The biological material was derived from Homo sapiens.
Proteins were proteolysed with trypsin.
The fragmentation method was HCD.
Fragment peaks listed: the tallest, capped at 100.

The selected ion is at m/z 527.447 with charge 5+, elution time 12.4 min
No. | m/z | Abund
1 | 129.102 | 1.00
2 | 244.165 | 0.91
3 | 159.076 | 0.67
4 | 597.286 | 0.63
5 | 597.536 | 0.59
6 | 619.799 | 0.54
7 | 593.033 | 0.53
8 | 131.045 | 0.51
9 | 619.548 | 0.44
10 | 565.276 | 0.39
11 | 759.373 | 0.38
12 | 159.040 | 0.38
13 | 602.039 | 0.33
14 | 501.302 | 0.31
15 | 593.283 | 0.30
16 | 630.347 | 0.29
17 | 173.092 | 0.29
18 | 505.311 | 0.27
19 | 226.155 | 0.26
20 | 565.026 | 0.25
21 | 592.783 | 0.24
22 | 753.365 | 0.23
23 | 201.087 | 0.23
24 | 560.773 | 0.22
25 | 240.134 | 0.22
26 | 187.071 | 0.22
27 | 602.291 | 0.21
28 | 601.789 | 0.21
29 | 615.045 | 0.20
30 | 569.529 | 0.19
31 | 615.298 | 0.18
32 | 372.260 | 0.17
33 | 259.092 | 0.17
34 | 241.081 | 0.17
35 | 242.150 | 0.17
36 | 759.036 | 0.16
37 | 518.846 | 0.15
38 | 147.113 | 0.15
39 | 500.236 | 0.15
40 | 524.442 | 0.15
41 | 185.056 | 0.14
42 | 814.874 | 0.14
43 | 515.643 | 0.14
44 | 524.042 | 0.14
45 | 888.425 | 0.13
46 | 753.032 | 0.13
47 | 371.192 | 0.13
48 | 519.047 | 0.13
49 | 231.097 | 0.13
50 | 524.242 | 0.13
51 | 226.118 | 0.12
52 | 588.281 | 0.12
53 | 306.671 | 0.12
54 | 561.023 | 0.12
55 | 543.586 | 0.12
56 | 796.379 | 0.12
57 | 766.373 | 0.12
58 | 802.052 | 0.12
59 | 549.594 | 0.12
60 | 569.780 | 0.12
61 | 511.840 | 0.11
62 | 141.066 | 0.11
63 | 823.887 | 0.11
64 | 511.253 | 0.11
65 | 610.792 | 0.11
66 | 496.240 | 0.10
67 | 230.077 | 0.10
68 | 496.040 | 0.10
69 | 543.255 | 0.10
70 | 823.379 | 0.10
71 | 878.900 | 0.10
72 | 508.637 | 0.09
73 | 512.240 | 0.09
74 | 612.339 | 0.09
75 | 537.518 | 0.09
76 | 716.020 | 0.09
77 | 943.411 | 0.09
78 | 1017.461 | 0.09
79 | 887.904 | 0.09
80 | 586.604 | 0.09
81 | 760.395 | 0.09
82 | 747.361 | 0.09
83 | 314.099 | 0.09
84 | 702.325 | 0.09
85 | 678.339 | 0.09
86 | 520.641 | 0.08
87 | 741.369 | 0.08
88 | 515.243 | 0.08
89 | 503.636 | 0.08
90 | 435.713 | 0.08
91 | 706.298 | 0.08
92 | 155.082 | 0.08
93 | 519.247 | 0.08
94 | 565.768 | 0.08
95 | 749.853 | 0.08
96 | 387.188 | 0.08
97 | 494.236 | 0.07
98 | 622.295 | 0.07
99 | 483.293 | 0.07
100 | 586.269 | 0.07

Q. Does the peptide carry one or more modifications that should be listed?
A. Yes, carbamylation on the N-terminus.

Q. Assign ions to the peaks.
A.
147.11 y1 +K
244.17 y2 +P
372.26 y3 +K
501.30 y4 +E
630.35 y5 +E
888.43 y7 +EE
1017.46 y8 +E
702.33 y11²⁺ +EKE
766.37 y12²⁺ +K
511.25 y12³⁺
823.89 y13²⁺ +D
549.59 y13³⁺
716.02 y17³⁺
759.04 y18³⁺ +E
802.05 y19³⁺ +E
159.04 b1 +(carb)-D
230.08 b2 +A
129.10 y1-H2O
226.16 y2-H2O
483.29 y4-H2O
242.15 y4-H2O²⁺
612.34 y5-H2O
306.67 y5-H2O²⁺
741.37 y6-H2O
371.19 y6-H2O²⁺
435.71 y7-H2O²⁺
500.24 y8-H2O²⁺
814.87 y13-H2O²⁺
131.05 a1
524.04 precursor-NH3⁵⁺
387.19 internal-EKE
524.24 precursor-NH3⁵⁺ isotope
524.44 precursor-NH3⁵⁺ 2nd isotope
759.37 y18³⁺ isotope

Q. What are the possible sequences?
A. {"(carb)-DAEENKKEDKEKEEEEEEKPK": 0.99}

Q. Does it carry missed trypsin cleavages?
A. 4 missed, following K6, K7, K10 and K12.

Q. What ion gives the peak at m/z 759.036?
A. Ion: y18³⁺. m/z: 759.036. Corresponds to the last 18 residues (ENKKEDKEKEEEEEEKPK), charge 3+.

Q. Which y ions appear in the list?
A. y1, y2, y3, y4, y5, y7, y8, y11, y12, y13, y17, y18 and y19.

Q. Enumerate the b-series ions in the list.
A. b1 and b2.